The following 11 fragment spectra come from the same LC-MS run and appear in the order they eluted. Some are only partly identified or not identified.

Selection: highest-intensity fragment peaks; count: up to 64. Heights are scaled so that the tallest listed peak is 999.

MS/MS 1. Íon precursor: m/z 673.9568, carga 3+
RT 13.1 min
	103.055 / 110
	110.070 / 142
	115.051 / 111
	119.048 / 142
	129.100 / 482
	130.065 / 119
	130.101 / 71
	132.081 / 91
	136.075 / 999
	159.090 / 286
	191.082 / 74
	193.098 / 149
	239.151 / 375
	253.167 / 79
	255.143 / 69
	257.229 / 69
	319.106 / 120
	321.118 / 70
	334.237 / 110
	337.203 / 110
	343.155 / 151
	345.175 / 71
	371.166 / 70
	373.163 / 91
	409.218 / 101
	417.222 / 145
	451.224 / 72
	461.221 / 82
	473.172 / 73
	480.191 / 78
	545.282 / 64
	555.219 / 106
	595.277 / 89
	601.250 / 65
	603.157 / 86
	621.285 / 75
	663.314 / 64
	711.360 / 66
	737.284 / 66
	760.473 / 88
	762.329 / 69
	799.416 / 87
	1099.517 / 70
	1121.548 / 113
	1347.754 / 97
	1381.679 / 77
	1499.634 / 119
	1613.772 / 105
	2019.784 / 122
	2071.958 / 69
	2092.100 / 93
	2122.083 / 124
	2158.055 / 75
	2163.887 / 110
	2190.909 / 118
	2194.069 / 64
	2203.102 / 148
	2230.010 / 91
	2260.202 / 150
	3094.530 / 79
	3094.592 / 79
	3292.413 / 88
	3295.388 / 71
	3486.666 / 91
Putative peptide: none found

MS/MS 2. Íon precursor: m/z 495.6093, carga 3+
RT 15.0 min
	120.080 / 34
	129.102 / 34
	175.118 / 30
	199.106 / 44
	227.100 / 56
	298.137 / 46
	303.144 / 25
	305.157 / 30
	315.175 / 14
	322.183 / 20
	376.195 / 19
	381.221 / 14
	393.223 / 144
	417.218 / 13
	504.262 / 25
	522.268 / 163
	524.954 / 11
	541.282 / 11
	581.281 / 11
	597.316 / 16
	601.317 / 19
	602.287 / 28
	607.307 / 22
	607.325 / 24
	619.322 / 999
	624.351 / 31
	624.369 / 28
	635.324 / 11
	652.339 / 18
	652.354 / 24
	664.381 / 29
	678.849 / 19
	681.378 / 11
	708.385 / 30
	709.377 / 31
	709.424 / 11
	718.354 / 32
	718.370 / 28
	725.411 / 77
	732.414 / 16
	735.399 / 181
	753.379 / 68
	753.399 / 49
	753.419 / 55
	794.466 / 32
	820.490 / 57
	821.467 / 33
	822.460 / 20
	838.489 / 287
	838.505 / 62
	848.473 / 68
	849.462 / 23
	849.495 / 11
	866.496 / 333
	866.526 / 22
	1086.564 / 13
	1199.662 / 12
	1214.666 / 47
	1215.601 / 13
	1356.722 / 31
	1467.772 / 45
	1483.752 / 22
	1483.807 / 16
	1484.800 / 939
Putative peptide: KYRGFTIPEAFR, probability 99%
Monoisotopic mass: 1483.7936 Da | Precursor mass error: +8.4 ppm | Organism: Homo sapiens
Ion assignments:
* 120.08 = imm(F)
* 175.12 = y1
* 199.11 = int(PE-CO)
* 227.10 = int(PE)
* 298.14 = int(PEA)
* 305.16 = y2-NH3
* 322.18 = y2
* 376.20 = y3-NH3
* 393.22 = y3
* 417.22 = y7++
* 504.26 = y4-H2O
* 522.27 = y4
* 597.32 = y10++
* 601.32 = y5-H2O
* 602.29 = y5-NH3
* 619.32 = y5
* 624.35 = a5
* 635.32 = b5-NH3
* 652.35 = b5
* 678.85 = y11++
* 725.41 = a6
* 732.41 = y6
* 735.40 = b6-H2O
* 753.40 = b6
* 838.49 = a7
* 848.47 = b7-H2O
* 849.46 = b7-NH3
* 866.50 = b7
* 1356.72 = y11
* 1484.80 = prec

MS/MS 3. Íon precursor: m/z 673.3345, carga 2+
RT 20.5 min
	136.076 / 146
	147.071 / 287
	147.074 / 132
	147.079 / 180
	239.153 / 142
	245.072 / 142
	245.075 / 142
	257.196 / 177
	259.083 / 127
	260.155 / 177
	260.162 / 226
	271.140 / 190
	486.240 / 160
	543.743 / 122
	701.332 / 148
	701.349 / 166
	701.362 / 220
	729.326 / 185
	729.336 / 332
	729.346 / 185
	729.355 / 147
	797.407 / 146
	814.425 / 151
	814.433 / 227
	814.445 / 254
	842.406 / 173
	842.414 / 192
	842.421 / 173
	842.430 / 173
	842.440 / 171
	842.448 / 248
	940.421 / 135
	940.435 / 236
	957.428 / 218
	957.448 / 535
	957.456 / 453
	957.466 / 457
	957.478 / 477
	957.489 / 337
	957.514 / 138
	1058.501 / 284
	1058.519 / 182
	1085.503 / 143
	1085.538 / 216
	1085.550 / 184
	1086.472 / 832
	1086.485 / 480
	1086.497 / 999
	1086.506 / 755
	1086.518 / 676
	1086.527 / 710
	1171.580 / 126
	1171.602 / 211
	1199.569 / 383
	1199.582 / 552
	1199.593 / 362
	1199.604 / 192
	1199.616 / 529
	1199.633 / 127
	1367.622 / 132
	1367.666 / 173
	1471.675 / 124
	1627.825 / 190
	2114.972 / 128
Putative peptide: RGQGSGWLDELQ, probability 95%
Monoisotopic mass: 1344.6422 Da | Precursor mass error: +9.1 ppm | Organism: Homo sapiens
Ion assignments:
* 147.07 = y1
* 260.16 = y2
* 486.24 = b5
* 543.74 = b10++
* 701.35 = a7
* 729.35 = b7
* 814.43 = a8
* 842.41 = y7-H2O
* 842.43 = b8
* 940.42 = b9-NH3
* 957.46 = b9
* 1058.50 = a10
* 1086.50 = b10
* 1171.58 = a11
* 1199.58 = b11

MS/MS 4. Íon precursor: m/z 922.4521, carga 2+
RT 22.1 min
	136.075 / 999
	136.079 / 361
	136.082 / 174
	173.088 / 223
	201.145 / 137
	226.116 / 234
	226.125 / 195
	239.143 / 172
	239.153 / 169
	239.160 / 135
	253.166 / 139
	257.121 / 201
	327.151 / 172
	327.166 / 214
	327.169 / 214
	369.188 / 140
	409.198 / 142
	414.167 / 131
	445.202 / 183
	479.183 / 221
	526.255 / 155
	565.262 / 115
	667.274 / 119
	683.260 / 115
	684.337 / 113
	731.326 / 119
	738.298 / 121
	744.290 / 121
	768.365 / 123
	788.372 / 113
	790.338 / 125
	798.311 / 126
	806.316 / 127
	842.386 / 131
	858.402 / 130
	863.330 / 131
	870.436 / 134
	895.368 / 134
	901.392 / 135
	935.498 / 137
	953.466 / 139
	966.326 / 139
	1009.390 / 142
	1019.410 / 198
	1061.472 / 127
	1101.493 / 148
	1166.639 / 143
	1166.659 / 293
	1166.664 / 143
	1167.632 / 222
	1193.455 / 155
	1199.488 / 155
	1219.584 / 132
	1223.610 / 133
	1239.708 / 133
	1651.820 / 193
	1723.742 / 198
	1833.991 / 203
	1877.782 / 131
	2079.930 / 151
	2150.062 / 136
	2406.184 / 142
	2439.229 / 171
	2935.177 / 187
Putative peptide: unidentified

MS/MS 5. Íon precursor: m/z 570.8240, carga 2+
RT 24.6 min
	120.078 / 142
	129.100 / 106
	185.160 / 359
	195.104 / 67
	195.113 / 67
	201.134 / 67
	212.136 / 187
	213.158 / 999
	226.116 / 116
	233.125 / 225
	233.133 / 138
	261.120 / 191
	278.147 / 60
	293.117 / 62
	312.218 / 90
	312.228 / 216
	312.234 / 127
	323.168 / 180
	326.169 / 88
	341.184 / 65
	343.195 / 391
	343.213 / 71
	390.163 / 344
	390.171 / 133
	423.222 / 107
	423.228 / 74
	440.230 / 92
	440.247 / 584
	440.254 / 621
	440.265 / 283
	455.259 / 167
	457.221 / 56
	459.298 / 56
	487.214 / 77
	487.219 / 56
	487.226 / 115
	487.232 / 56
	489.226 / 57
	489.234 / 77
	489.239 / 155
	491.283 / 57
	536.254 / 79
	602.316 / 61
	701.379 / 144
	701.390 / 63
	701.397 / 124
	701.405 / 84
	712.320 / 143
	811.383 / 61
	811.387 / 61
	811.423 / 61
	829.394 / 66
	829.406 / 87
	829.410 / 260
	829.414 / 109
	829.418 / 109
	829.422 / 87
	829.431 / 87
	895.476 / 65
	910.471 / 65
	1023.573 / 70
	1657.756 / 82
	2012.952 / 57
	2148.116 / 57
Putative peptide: VLVPYEPPQV, probability 95%
Monoisotopic mass: 1139.6227 Da | Precursor mass error: +9.4 ppm | Organism: Homo sapiens
Ion assignments:
* 185.16 = a2
* 213.16 = b2
* 312.23 = b3
* 323.17 = int(PPQ)
* 326.17 = y3-NH3
* 343.20 = y3
* 390.16 = int(PYE)
* 423.22 = y4-NH3
* 440.25 = y4
* 487.22 = int(PYEP)
* 489.23 = int(VPYE)
* 701.39 = b6
* 712.32 = int(PYEPPQ)
* 811.39 = y7-H2O
* 829.41 = y7
* 895.48 = b8
* 910.47 = y8-H2O
* 1023.57 = b9

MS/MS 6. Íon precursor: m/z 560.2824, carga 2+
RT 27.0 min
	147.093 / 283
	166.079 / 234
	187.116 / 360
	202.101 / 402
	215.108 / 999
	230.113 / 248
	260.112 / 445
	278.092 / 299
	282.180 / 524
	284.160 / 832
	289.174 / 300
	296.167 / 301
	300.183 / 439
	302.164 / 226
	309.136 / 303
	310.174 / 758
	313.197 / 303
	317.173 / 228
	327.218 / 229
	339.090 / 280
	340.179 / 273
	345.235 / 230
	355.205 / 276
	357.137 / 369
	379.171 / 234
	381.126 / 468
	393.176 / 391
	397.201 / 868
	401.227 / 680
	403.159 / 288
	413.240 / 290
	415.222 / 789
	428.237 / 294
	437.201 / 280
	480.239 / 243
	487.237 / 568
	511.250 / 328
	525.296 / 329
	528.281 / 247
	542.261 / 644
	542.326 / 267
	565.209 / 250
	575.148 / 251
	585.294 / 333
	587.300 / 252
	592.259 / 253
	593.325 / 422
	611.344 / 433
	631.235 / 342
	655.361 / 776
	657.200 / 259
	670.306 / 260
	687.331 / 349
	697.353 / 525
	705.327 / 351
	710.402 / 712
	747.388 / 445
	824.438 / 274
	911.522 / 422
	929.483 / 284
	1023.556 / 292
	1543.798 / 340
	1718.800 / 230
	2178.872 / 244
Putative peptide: [Acetyl]-ATLSLTVNSGD, probability 85%
Monoisotopic mass: 1118.5455 Da | Precursor mass error: +4.2 ppm | Organism: Homo sapiens
Ion assignments:
* 215.11 = b2
* 278.09 = y3
* 300.18 = a3
* 310.17 = b3-H2O
* 397.20 = b4-H2O
* 415.22 = b4
* 592.26 = y6
* 611.34 = b6-H2O
* 687.33 = y7-H2O
* 705.33 = y7
* 710.40 = b7-H2O
* 824.44 = b8-H2O
* 929.48 = b9

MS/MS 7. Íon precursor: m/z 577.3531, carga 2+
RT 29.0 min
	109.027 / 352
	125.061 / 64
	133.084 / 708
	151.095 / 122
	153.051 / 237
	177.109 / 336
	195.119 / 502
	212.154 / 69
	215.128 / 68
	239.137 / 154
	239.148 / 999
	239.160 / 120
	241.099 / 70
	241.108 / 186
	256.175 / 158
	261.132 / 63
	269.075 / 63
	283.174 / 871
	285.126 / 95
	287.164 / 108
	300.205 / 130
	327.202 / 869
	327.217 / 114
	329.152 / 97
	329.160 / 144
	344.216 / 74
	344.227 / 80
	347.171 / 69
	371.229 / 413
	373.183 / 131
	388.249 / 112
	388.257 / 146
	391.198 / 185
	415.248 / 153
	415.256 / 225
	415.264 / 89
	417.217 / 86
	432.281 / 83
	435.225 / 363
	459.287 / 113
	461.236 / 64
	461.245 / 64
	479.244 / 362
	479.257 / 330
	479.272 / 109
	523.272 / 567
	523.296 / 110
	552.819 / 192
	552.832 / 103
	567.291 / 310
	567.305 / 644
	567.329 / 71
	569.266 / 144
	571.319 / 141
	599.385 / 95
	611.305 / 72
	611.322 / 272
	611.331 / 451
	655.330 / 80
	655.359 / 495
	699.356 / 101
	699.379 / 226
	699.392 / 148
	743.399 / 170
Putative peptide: unassigned

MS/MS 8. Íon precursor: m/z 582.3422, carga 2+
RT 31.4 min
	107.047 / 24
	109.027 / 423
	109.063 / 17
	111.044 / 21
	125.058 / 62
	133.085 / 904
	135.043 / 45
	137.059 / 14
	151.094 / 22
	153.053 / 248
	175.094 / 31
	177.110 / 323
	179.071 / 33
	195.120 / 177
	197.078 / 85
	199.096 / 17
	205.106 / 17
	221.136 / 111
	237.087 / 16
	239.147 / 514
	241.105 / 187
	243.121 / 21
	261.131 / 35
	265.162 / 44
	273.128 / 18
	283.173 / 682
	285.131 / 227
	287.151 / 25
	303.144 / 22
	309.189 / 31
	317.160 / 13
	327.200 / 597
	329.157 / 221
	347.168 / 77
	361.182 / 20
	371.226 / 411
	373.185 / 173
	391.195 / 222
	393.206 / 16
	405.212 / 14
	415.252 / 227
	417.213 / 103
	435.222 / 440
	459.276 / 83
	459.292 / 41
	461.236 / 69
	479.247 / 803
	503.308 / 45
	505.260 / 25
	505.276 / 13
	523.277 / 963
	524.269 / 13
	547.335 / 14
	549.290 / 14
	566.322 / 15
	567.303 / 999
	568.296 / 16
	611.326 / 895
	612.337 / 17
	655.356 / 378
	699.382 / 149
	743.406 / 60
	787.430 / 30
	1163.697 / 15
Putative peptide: none found

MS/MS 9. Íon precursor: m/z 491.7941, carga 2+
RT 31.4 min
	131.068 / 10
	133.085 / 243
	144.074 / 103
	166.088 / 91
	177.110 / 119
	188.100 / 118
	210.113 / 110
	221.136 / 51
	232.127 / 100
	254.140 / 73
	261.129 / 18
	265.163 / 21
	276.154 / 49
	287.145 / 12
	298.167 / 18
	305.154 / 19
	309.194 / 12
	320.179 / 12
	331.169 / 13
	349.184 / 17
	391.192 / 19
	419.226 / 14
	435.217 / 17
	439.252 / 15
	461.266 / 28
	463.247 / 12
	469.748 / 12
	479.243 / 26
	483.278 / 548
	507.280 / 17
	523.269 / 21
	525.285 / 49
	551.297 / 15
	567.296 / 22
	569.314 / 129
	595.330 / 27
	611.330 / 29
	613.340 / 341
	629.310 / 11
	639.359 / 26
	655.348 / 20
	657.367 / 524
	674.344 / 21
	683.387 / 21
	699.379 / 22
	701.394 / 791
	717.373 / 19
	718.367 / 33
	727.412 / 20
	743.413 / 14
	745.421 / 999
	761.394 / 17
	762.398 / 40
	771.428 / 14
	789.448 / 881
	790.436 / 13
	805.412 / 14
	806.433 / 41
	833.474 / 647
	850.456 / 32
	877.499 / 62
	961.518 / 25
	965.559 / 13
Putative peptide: unidentified

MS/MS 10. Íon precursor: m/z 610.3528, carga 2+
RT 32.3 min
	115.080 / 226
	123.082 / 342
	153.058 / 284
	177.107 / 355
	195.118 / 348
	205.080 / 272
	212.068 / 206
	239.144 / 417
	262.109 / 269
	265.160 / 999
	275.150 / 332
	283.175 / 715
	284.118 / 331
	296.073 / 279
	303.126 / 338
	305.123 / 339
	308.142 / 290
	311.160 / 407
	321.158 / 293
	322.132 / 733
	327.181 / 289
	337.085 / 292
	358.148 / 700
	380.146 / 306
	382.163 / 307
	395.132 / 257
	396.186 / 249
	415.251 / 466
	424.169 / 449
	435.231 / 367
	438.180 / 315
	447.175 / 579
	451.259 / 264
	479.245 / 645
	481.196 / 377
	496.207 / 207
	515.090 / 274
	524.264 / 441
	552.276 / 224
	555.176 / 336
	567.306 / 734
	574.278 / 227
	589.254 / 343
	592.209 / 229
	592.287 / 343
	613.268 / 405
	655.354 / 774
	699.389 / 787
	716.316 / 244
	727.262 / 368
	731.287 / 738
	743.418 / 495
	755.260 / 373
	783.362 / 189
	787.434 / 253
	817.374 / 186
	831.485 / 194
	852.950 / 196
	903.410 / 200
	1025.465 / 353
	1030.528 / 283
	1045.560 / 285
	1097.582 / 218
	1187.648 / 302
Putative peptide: no reliable match

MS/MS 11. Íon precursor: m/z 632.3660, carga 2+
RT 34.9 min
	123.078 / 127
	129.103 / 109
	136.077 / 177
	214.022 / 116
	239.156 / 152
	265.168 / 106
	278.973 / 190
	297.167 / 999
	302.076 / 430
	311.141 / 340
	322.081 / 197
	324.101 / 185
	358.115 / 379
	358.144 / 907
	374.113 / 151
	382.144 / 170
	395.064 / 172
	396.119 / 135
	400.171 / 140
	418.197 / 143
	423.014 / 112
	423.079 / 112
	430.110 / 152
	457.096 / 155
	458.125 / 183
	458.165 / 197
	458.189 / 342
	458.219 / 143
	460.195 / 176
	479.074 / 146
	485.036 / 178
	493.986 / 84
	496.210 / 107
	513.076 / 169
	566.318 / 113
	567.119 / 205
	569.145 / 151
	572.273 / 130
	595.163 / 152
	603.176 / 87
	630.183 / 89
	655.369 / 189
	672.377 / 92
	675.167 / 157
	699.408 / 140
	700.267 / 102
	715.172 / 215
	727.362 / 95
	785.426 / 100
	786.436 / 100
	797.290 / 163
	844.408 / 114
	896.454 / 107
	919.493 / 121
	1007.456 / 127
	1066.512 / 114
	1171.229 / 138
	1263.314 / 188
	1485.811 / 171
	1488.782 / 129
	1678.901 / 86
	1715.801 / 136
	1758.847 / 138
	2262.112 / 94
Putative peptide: AQPGAANPLVVGAV, probability 50% or PPRQLEGLPRT, probability 15%
Ion assignments under the best match:
* 297.17 = b3
* 919.49 = b10

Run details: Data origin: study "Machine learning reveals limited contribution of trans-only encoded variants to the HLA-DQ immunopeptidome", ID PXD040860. The origin of the sample is Homo sapiens. Sample conditions: run type: fraction series; strain: IHW09061; material: HLA-homozygous B lymphoblastoid cells; medium: RPMI with 15% fetal bovine serum and sodium pyruvate; extract: HLA-DQ-bound peptides (SPVL3 antibody affinity eluate); fraction: RP-HPLC fraction 22. Protease: none. MS used: TripleTOF 5600.